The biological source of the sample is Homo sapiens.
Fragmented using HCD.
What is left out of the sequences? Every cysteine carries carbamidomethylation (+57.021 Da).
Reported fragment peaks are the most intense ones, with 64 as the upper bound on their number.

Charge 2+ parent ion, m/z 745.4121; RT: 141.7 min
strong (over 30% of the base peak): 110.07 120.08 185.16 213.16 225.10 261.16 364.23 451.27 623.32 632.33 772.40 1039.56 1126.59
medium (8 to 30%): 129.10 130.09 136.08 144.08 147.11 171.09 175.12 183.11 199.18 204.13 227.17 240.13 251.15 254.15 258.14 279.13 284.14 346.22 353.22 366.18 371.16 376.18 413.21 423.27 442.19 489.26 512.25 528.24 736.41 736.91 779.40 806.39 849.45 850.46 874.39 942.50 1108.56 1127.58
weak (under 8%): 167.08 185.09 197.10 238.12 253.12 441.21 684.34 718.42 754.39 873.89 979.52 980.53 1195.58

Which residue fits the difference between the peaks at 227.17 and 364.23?
The spacing of 137.06 matches histidine (H), whose residue mass is 137.06.

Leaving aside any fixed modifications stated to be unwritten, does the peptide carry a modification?
None.

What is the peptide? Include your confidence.
1. LLHSPGLPWLDGGK (confidence 99%)

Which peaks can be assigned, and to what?
y10+: 1039.56
immonium H: 110.07
HS internal: 225.10
b3+: 364.23
y7+: 772.40
y12-H2O++: 623.32
y11+: 1126.59
y12++: 632.33
b4+: 451.27
y3+: 261.16
a2+: 199.18
y1-H2O+: 129.10
y4+: 376.18
precursor-H2O++ isotope: 736.91
precursor-H2O++: 736.41
y1+: 147.11
b3-H2O+: 346.22
b2+: 227.17
y9+: 942.50
y2+: 204.13
LH internal: 251.15
y1-NH3+: 130.09
y5+: 489.26
PWLD internal: 512.25
PW internal: 284.14
HS-CO internal: 197.10
SP internal: 185.09
y7-H2O+: 754.39
SP-H2O internal: 167.08

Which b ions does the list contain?
b2, b3 and b4.

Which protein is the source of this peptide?
Endothelial transcription factor GATA-2 (GATA2, P23769), residues 89 to 102.

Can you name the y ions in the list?
y1, y2, y3, y4, y5, y7, y9, y10, y11 and y12.

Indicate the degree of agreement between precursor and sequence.
Theoretical m/z = 745.4117, thus error = +0.5 ppm.